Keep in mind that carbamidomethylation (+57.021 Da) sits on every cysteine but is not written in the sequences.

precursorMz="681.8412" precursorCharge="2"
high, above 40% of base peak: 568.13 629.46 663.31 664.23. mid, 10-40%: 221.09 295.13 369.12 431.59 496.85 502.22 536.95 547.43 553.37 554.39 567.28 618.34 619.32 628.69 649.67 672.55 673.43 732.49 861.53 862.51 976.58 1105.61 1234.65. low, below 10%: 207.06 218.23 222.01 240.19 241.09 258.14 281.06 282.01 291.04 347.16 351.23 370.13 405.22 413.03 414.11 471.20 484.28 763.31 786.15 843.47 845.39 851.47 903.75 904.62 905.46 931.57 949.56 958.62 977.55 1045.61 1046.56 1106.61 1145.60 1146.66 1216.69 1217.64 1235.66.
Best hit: KEEN[+0.9840]ETISNVAK [high, 99%]
Mods: deamidation on N4
Chemical formula: C56H95N15O24
Monoisotopic mass: 1361.6674 Da
Precursor mass error: +0.3 ppm
Explained intensity: 28%
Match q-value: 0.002
Protein match: Transcription regulatory protein SNF2 (SNF2, P22082)
Species: Saccharomyces cerevisiae
Measured neutral mass: 1361.668 Da
Order not shown by the fragments: T6-I7, S8-N9, A11-K12
Peaks accounted for: y8 861.53, y10^2+ 553.37, b4 502.22, b3-18 369.12, y9 976.58, y11 1234.65, y8 13C 862.51, y7 732.49, y8^2+ 431.59, y10 1105.61, b4-18 484.28, y10 13C 1106.61, b10 1145.60, y11 13C 1235.66, b2-18 240.19, y9 13C 977.55, b7 845.39, b9 1046.56, y9-18 958.62, b2 258.14, y2 218.23, b10 13C 1146.66, y8-18 843.47

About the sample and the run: Organism of origin: Saccharomyces cerevisiae. The study asks whether the histone H3K4 methyltransferase complex SET1C/COMPASS interacts with and methylates the SWI/SNF remodeler subunit Snf2 in vivo. GFP-tagged Snf2 was affinity-purified with GFP nanobodies from wild-type and set1 deletion yeast strains (three biological replicates each, plus untagged controls), and co-purifying proteins and modifications were identified by LC-MS/MS. Recorded for this sample: material: Snf2-GFP affinity purification; extract: GFP nanobody pull-down, in-gel trypsin digest. Cleavage enzyme: trypsin. Analysis was carried out on Orbitrap Fusion. Expect fragment mass errors of up to 0.5 m/z.